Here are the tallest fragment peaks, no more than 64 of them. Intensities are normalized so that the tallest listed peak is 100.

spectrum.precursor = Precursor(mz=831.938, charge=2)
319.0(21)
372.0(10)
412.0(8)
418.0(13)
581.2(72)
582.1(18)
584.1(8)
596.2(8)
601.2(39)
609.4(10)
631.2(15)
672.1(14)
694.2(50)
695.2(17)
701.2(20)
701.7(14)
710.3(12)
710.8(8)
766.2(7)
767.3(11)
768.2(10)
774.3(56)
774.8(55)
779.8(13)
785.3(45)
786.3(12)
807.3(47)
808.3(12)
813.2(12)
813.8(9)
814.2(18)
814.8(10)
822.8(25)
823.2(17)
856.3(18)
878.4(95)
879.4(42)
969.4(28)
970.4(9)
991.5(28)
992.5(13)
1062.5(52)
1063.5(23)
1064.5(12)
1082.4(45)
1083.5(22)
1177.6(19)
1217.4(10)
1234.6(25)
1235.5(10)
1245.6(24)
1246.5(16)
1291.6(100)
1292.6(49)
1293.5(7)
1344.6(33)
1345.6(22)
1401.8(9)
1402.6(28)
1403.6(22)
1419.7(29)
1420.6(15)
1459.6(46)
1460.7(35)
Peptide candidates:
1. DKQGGDAIALLYVDGK 99%
Chemical formula: C73H119N19O25
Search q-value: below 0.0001
Stretches of unproven order: G15-K16
Interpreted peaks:
319.0	y3
372.0	b3
412.0	b4-NH3
418.0	y4
581.2	y5
582.1	y5 isotope
584.1	b6-NH3
601.2	b6
672.1	b7
694.2	y6
695.2	y6 isotope
710.3	y14++
767.3	b8-H2O
774.3	y15++
785.3	b8
786.3	b8 isotope
807.3	y7
808.3	y7 isotope
822.8	p-H2O++
856.3	b9
878.4	y8
879.4	y8 isotope
969.4	b10
970.4	b10 isotope
991.5	y9
992.5	y9 isotope
1062.5	y10
1063.5	y10 isotope
1082.4	b11
1083.5	b11 isotope
1177.6	y11
1234.6	y12
1235.5	y12 isotope
1245.6	b12
1246.5	b12 isotope
1291.6	y13
1292.6	y13 isotope
1344.6	b13
1345.6	b13 isotope
1402.6	y14-NH3
1403.6	y14-NH3 isotope
1419.7	y14
1420.6	y14 isotope
1459.6	b14
1460.7	b14 isotope

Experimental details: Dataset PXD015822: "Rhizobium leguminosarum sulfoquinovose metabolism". Organism(s): Rhizobium cf. leguminosarum. Experimental condition: material: whole cell lysate; treatment: sulfoquinovose. Proteolysis: trypsin. Data were collected with CID fragmentation on LTQ Orbitrap Elite. Expect fragment mass errors of up to 0.5 m/z.